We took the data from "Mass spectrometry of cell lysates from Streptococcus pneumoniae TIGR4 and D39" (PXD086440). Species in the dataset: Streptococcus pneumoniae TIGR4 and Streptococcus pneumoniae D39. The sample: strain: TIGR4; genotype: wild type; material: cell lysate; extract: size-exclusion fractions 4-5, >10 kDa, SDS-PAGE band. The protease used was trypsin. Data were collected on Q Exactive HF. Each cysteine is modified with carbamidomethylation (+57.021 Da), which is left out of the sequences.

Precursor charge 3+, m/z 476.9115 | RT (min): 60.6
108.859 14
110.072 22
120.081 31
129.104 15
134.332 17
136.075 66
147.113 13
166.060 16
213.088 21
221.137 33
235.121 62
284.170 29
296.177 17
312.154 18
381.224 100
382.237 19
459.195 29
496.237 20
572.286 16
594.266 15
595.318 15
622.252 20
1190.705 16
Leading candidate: IPDVM[Oxidation]YVVDPHK
Estimated confidence: 90%
Elemental formula: C65H101N15O19S | Precursor error: +0.5 ppm | Explained intensity: 61% | Cleavages seen: 4 of 11 | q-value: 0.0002 | Taxon: Streptococcus pneumoniae | Observed mass: 1427.713 Da
Fragment matches: 381.224 = y3, 136.075 = imm. Y, 235.121 = internal PH, 284.170 = y2, 110.072 = imm. H, 213.088 = internal PD, 622.252 = internal PDVM[Oxidation]Y, 312.154 = internal PDV, 595.318 = y5, 129.104 = y1-H2O, 147.113 = y1